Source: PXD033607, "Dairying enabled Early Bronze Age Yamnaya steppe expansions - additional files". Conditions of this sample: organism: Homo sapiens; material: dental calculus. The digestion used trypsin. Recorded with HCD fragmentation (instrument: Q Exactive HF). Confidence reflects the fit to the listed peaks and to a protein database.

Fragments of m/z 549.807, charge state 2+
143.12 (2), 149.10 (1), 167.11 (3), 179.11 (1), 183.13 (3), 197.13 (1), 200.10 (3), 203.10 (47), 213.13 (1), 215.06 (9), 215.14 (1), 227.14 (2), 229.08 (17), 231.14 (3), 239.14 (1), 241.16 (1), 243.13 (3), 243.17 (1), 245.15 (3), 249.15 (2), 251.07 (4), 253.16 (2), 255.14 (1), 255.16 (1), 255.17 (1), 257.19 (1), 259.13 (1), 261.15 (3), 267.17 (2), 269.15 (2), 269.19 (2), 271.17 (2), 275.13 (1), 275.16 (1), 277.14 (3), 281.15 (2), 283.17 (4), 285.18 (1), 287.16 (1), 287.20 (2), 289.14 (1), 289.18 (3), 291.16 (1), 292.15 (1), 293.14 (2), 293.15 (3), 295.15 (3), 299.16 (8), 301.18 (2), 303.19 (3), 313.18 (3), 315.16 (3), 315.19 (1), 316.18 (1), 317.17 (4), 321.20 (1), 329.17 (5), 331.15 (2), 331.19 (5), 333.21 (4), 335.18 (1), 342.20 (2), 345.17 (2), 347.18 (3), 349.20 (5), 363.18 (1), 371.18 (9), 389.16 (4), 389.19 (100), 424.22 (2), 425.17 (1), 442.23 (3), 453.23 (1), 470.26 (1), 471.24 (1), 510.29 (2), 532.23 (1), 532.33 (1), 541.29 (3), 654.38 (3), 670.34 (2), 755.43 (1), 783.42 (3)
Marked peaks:
mz,ion
200.10,b3+
203.10,y2+
316.18,y3+
424.22,b5-H2O+
442.23,b5+
541.29,b6+
654.38,b7+
755.43,a8+
783.42,b8+
Ranked matches: {"AAGIEVLEIPS": "confident, 99%"}
Modifications: none
Calculated monoisotopic mass: 1097.5968 Da
Intensity explained: 18%
Cleavages seen: 6 of 10
Observed mass: 1097.599 Da